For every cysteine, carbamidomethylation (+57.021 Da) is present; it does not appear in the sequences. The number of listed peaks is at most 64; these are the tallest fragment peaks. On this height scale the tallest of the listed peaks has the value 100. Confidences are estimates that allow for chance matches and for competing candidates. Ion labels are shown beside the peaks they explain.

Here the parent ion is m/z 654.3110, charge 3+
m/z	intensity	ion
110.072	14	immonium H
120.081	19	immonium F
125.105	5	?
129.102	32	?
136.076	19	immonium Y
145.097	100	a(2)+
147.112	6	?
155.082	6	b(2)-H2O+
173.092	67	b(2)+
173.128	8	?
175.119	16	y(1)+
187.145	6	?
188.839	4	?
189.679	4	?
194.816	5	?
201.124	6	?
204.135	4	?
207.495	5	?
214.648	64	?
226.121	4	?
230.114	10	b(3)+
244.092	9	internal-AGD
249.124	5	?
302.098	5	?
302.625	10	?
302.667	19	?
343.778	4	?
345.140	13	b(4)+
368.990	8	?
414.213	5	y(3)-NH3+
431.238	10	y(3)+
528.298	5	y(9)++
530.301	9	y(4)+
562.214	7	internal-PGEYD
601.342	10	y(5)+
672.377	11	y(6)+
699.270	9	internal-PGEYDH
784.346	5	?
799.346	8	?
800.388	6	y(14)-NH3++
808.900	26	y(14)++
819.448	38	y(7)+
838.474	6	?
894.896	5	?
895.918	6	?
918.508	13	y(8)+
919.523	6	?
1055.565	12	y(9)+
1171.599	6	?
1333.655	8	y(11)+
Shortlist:
1. TAGDPGEYDHVFAAVQQR, probability 99%
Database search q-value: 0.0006 | Precursor neutral mass: 1959.911 Da

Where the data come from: This one is from Brachypodium distachyon. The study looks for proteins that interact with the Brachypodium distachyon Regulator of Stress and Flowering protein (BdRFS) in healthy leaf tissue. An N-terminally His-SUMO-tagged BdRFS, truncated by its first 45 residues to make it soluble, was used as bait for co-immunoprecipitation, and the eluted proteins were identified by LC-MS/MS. Sample conditions: material: leaf; health: healthy; extract: co-immunoprecipitation eluate, in-gel trypsin digest. The digesting enzyme was trypsin. Run on Q Exactive HF, fragmented with HCD.